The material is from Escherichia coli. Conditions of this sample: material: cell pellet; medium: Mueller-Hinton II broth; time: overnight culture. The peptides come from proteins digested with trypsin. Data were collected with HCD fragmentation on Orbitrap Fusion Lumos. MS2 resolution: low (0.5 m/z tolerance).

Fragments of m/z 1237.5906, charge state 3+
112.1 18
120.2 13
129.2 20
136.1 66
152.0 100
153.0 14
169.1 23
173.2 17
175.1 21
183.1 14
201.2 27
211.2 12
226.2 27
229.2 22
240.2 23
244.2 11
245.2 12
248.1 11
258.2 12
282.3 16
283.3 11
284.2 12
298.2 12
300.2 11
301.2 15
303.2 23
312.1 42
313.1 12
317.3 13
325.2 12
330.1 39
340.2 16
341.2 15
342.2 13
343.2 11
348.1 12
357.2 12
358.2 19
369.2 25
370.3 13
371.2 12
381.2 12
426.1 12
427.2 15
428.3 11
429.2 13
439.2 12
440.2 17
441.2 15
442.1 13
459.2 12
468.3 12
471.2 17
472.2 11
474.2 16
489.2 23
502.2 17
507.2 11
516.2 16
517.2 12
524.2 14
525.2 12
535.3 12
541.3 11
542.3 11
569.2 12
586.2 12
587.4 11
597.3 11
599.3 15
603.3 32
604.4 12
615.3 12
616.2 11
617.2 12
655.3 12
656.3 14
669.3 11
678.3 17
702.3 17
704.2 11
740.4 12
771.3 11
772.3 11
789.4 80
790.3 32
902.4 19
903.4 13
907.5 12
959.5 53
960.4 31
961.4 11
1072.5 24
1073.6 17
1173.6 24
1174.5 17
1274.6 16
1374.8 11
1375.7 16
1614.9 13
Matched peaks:
| m/z | ion |
|---|---|
| 175.1 | y1 |
| 303.2 | y2 |
| 152.0 | y2²⁺ |
| 489.2 | y4 |
| 245.2 | y4²⁺ |
| 603.3 | y5 |
| 702.3 | y6 |
| 789.4 | y7 |
| 902.4 | y8 |
| 959.5 | y9 |
| 1072.5 | y10 |
| 1173.6 | y11 |
| 1274.6 | y12 |
| 535.3 | b5 |
| 471.2 | y4-H2O |
| 586.2 | y5-NH3 |
| 507.2 | a5 |
| 120.2 | F immonium |
| 604.4 | y5 13C |
| 790.3 | y7 13C |
| 903.4 | y8 13C |
| 960.4 | y9 13C |
| 1073.6 | y10 13C |
| 1174.5 | y11 13C |
Peptide matches:
- AFDNSC(+57.02)PLSGFIPAAEFTGDPQNTTLGLSVNGEQR (0.90)
Elemental formula: C160H244N44O56S; Theoretical neutral mass: 3709.7319 Da; Mass error: +4.9 ppm; Matched intensity: 35%; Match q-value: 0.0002; Protein match: Isomerase (Z1942, A0A9Q7ED24)